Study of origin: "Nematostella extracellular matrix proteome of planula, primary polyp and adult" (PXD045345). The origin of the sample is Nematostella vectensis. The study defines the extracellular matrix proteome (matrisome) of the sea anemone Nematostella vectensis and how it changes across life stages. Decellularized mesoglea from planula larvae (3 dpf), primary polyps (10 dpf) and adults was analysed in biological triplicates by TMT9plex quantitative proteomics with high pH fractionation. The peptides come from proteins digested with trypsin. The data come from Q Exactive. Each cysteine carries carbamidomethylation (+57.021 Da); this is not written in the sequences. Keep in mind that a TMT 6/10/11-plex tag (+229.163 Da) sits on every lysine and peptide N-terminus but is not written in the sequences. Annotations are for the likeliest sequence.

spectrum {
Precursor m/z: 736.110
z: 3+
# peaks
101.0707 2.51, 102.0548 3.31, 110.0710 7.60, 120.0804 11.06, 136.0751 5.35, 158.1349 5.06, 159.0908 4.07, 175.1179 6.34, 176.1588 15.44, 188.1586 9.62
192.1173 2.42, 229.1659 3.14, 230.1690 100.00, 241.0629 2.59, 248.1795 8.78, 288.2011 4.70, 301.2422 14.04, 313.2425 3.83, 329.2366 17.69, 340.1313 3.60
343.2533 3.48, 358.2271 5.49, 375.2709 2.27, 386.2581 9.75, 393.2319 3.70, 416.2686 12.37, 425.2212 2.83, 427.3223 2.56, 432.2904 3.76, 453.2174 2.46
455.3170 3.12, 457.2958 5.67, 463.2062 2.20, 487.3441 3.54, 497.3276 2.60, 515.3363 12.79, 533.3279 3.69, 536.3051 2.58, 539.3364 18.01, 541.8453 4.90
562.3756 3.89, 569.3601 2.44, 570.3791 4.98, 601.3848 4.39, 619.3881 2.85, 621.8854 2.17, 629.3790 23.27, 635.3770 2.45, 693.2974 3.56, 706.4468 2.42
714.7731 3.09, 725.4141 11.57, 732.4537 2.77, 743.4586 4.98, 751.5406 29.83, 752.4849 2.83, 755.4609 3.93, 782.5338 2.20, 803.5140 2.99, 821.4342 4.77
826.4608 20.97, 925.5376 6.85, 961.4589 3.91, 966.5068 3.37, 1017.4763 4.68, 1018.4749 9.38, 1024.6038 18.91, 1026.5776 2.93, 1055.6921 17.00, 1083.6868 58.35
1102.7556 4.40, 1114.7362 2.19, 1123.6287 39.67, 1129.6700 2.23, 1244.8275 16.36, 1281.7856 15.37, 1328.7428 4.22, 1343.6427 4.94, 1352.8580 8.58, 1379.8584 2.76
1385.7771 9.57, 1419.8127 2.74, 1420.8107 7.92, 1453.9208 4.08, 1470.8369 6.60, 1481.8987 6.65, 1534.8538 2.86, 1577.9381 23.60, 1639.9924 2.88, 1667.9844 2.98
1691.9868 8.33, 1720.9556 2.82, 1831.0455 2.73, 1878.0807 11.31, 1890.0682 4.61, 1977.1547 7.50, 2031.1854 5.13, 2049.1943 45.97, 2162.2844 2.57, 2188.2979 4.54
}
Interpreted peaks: 539.3364: y2; 725.4141: y3; 826.4608: y4; 925.5376: y5; 1026.5776: y6; 1123.6287: y7; 1577.9381: y9; 1691.9868: y10; 1878.0807: y12; 329.2366: b1; 416.2686: b2; 515.3363: b3; 629.3790: b4; 1083.6868: b6; 1281.7856: b8; 1481.8987: b10; 1667.9844: b11; 1831.0455: b12; 497.3276: b3-H2O; 732.4537: b10-H2O^2; 301.2422: a1; 487.3441: a3; 601.3848: a4; 1055.6921: a6; 1639.9924: a11; 569.3601: internal NPK; 752.4849: internal PKPTV; 136.0751: Y immonium; 159.0908: W immonium; 230.1690: tag ion
Peptide matches:
- VSVNPKPTVTWYK - 99%
Chemical formula: C96[13C]12H171N20[15N]3O25
Theoretical neutral mass: 2205.3130 Da
Explained intensity: 52%
Cleavages seen: 11 of 12
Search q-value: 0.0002
Source protein: Ig-like domain-containing protein (NEMVEDRAFT_v1g80686, A7RGL8)
Taxon: Nematostella vectensis
Neutral mass: 2205.308 Da